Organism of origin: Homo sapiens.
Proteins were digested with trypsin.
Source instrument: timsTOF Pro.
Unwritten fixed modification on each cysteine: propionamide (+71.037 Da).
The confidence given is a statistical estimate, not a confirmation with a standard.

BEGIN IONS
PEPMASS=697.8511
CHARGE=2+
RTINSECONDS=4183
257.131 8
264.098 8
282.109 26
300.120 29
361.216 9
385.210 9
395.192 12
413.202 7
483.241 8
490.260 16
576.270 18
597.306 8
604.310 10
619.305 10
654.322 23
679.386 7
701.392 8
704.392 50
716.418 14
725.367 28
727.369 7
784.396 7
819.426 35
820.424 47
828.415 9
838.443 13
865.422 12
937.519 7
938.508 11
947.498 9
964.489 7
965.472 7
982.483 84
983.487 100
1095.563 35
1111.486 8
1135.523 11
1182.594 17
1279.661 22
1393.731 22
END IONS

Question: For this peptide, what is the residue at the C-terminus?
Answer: Arginine (R)

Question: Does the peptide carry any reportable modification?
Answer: No modifications to list.

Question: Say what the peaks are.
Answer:
- 361.216: y3 +SVR
- 490.260: y4 +E
- 704.392: y6 +TL
- 819.426: y7 +D
- 982.483: y8 +Y
- 1095.563: y9 +I
- 1182.594: y10 +S
- 1279.661: y11 +P
- 300.120: b3 +DPS
- 413.202: b4 +I
- 576.270: b5 +Y
- 964.489: y8-H2O
- 965.472: y8-NH3
- 483.241: y8-NH3++
- 282.109: b3-H2O
- 395.192: b4-H2O
- 385.210: a4
- 983.487: y8 isotope

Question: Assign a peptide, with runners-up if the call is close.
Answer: DPSIYDTLESVR - 99%

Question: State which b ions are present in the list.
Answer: b3, b4 and b5.